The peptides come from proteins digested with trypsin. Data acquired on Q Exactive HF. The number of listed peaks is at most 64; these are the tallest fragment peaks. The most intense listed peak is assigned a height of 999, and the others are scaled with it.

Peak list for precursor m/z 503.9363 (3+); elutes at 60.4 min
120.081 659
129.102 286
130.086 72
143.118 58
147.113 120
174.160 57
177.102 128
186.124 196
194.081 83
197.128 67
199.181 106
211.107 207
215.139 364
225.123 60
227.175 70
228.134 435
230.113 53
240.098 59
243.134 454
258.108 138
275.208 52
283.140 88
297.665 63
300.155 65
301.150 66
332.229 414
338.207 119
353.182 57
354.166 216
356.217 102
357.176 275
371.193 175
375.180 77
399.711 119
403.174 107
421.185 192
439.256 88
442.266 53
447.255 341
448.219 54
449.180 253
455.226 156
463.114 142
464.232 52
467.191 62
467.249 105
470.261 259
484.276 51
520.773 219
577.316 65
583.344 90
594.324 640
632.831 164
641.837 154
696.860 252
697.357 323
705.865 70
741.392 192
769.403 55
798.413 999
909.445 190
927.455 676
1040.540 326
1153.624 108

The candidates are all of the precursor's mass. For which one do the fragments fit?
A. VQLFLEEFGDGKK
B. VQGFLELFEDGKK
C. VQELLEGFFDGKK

Best fit: C
Compare the matched b and y ions: 9 for A, 7 for B and 22 for C.

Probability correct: 99%
Peak assignments: Imm-F 120.081, y(1)-H2O 129.102, y(1)-NH3 130.086, y(1) 147.113, int. GK 186.124, int. LL-CO 199.181, b(2)-NH3 211.107, int. EL-CO 215.139, int. EL-H2O 225.123, int. LL 227.175, b(2) 228.134, int. QE-CO 230.113, int. QE-H2O 240.098, int. EL 243.134, int. QE 258.108, y(2) 275.208, y(5)^2+ 297.665, int. LEG 300.155, int. DGK 301.150, y(3) 332.229, int. ELL-H2O 338.207, int. QEL-H2O 353.182, int. ELL 356.217, b(3) 357.176, int. QEL 371.193, y(7)^2+ 399.711, a(4) 442.266, y(4) 447.255, int. FDGK 448.219, y(8)-H2O^2+ 455.226, y(8)^2+ 464.232, int. GFFD 467.191, b(4) 470.261, int. QELL 484.276, y(9)^2+ 520.773, y(10)^2+ 577.316, b(5) 583.344, y(5) 594.324, y(11)-H2O^2+ 632.831, y(11)^2+ 641.837, y(12)-H2O^2+ 696.860, y(12)-NH3^2+ 697.357, y(12)^2+ 705.865, y(6) 741.392, b(7) 769.403, y(7) 798.413, y(8)-H2O 909.445, y(8) 927.455, y(9) 1040.540, y(10) 1153.624